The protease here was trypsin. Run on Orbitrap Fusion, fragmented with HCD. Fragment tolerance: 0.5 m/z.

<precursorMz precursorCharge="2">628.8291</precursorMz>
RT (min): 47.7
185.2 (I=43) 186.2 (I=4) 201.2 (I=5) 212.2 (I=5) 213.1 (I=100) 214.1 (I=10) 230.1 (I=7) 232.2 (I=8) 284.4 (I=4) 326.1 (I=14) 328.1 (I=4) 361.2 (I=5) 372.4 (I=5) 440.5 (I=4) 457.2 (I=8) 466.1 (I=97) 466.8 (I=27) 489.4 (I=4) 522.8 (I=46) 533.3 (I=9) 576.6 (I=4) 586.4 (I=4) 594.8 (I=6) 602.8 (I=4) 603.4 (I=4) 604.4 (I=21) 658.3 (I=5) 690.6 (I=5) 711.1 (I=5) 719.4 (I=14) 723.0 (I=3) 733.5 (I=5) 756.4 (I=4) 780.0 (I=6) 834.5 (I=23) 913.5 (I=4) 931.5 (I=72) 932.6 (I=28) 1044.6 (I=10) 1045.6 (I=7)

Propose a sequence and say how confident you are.
#1 LVLPDDATAEGR - 99%

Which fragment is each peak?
{"y2": 232.2, "y3": 361.2, "y5": 533.3, "y6": 604.4, "y7": 719.4, "y8": 834.5, "y9": 931.5, "y9 2+": 466.1, "y10": 1044.6, "y10 2+": 522.8, "b2": 213.1, "b3": 326.1, "y6-H2O": 586.4, "y9-H2O": 913.5, "y9-H2O 2+": 457.2, "a2": 185.2, "y9 13C": 932.6, "y10 13C": 1045.6}

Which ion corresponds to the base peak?
That's b2 at m/z 213.1, in other words the first 2 residues (LV), charge 1+.